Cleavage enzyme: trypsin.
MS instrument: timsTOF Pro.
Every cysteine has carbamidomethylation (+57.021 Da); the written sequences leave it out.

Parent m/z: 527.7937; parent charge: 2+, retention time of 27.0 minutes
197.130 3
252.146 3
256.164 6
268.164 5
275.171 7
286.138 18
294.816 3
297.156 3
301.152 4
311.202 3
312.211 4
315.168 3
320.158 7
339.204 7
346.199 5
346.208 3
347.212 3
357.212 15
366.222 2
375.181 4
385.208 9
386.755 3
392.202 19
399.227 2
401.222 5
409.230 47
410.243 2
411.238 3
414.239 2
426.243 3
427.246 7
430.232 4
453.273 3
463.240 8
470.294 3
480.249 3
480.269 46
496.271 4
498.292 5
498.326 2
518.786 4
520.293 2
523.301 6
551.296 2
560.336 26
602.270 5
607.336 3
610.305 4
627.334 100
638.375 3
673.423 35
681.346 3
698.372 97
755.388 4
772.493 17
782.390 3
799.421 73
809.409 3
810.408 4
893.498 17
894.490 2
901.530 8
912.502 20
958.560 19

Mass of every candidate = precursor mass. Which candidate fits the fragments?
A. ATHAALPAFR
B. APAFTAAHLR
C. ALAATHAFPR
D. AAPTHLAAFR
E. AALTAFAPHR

E fits best.

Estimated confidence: firm, 99%
Assigned peaks: 256.164 -> b3+; 320.158 -> internal TAF; 339.204 -> b4-H2O+; 357.212 -> b4+; 392.202 -> y3-NH3+; 409.230 -> y3+; 410.243 -> b5-H2O+; 463.240 -> y4-NH3+; 480.269 -> y4+; 518.786 -> prec-H2O++; 610.305 -> y5-NH3+; 627.334 -> y5+; 681.346 -> y6-NH3+; 698.372 -> y6+; 782.390 -> y7-NH3+; 799.421 -> y7+; 894.490 -> y8-H2O+; 912.502 -> y8+